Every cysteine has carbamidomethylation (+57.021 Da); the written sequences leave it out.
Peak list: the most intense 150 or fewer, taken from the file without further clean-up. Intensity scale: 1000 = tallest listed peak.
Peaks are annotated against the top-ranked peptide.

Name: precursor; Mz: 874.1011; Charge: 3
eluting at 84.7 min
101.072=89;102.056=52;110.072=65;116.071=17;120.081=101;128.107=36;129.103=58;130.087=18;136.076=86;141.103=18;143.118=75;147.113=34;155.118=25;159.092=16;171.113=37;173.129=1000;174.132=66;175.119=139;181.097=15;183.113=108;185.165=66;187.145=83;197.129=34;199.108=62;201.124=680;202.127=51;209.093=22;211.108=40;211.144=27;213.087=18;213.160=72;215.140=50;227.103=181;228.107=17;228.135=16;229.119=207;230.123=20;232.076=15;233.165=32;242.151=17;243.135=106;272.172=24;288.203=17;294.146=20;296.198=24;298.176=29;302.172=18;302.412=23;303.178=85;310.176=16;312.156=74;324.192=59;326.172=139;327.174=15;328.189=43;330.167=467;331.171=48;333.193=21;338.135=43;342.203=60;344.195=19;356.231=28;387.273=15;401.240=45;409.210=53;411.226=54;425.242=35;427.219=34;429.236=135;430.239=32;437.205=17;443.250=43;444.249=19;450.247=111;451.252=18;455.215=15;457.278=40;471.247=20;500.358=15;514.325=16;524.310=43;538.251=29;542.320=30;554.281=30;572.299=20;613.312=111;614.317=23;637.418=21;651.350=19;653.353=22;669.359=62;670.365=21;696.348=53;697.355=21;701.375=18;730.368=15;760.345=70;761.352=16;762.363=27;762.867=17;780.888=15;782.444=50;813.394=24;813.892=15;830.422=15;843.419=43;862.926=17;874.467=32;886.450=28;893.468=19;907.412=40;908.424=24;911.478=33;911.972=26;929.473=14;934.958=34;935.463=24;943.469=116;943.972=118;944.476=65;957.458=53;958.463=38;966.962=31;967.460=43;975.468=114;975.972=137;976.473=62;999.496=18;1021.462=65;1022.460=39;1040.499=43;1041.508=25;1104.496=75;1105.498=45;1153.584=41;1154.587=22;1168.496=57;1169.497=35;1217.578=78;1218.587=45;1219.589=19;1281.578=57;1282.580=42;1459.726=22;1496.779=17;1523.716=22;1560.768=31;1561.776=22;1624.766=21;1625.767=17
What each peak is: 175.119: y1 | 303.178: y2 | 450.247: y3 | 613.312: y4 | 760.345: y5 | 907.412: y6 | 1021.462: y7 | 1168.496: y8 | 1281.578: y9 | 1523.716: y10 | 762.363: y10++ | 1624.766: y11 | 975.468: y14++ | 201.124: b2 | 330.167: b3 | 429.236: b4 | 542.320: b5 | 696.348: y5-CH4SO | 843.419: y6-CH4SO | 957.458: y7-CH4SO | 1104.496: y8-CH4SO | 1217.578: y9-CH4SO | 1459.726: y10-CH4SO | 730.368: y10-CH4SO++ | 1560.768: y11-CH4SO | 943.469: y14-CH4SO++ | 966.962: y14-NH3++ | 183.113: b2-H2O | 312.156: b3-H2O | 411.226: b4-H2O | 524.310: b5-H2O | 653.353: b6-H2O | 173.129: a2 | 302.172: a3 | 401.240: a4 | 514.325: a5 | 185.165: internal VL-CO | 199.108: internal EP-CO | 209.093: internal EP-H2O | 211.108: internal VE-H2O | 213.160: internal VL | 215.140: internal LE-CO | 227.103: internal EP | 229.119: internal VE | 243.135: internal LE | 310.176: internal VEV-H2O | 324.192: internal EVL-H2O | 326.172: internal PEV | 328.189: internal VEV | 342.203: internal EVL | 344.195: internal TK(gg) | 356.231: internal K(gg)L | 427.219: internal PEVT | 455.215: internal EPEV | 457.278: internal TK(gg)L | 471.247: internal EVLE | 669.359: internal PEVTK(gg) | 782.444: internal PEVTK(gg)L | 101.072: immonium Q | 102.056: immonium E | 120.081: immonium F | 136.076: immonium Y | 174.132: a2 isotope | 202.127: b2 isotope | 228.107: internal EP isotope | 230.123: internal VE isotope | 327.174: internal PEV isotope | 331.171: b3 isotope | 430.239: b4 isotope | 451.252: y3 isotope | 614.317: y4 isotope | 670.365: internal PEVTK(gg) isotope | 697.355: y5-CH4SO isotope | 761.352: y5 isotope | 762.867: y10++ isotope | 908.424: y6 isotope | 943.972: y14-CH4SO++ isotope | 944.476: y14-CH4SO++ 2nd isotope | 958.463: y7-CH4SO isotope | 967.460: y14-NH3++ isotope | 975.972: y14++ isotope | 976.473: y14++ 2nd isotope | 1022.460: y7 isotope | 1105.498: y8-CH4SO isotope | 1169.497: y8 isotope | 1218.587: y9-CH4SO isotope | 1219.589: y9-CH4SO 2nd isotope | 1282.580: y9 isotope | 1561.776: y11-CH4SO isotope | 1625.767: y11 isotope
Leading candidate: TVEVLEPEVTK(gg)LM(ox)NFM(ox)YFQR
ID confidence: near certain, 99%
Chemical formula: C117H182N28O36S2
Bonds covered: 16 of 19
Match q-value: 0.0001
Species: Homo sapiens

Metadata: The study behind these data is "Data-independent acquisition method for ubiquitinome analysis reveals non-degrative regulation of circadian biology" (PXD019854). Sample source (organism): Homo sapiens. Sample conditions: strain: U2OS; material: cells; treatment: MG132 (proteasome inhibitor); dose: 10 µM; time: 4 h; medium: DMEM with 10% fetal bovine serum; extract: diGly (K-ε-GG) antibody enrichment; fraction: pool P2. enzyme=trypsin. Data were collected with HCD fragmentation on Q Exactive.